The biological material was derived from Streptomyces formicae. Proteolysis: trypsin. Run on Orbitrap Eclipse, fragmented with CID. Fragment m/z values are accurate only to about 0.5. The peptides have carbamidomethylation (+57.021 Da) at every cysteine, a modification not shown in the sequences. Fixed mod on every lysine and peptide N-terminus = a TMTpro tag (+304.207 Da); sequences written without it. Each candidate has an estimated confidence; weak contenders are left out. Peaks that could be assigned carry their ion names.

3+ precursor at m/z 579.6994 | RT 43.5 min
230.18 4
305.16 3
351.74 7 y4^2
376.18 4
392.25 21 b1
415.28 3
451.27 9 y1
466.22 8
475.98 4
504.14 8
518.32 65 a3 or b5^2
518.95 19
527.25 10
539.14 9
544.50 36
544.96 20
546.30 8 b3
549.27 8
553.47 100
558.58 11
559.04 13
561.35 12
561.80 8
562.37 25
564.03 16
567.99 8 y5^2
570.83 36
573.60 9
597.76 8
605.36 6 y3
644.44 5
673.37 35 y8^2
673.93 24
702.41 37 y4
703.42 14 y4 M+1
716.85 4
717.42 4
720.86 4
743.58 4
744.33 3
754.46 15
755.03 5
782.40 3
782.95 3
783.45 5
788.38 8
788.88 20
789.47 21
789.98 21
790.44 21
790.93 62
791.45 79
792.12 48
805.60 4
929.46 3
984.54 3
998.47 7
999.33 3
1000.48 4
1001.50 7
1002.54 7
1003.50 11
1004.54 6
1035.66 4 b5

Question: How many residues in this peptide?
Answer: 9 amino acid residues.

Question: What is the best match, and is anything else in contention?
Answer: SPGGKPPGK
Confidence: confident, 99%

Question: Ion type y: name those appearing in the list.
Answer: y1, y3, y4, y5 and y8.

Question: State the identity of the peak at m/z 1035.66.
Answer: The signal at m/z 1035.66 corresponds to b5, namely the first 5 residues (SPGGK), charge 1+.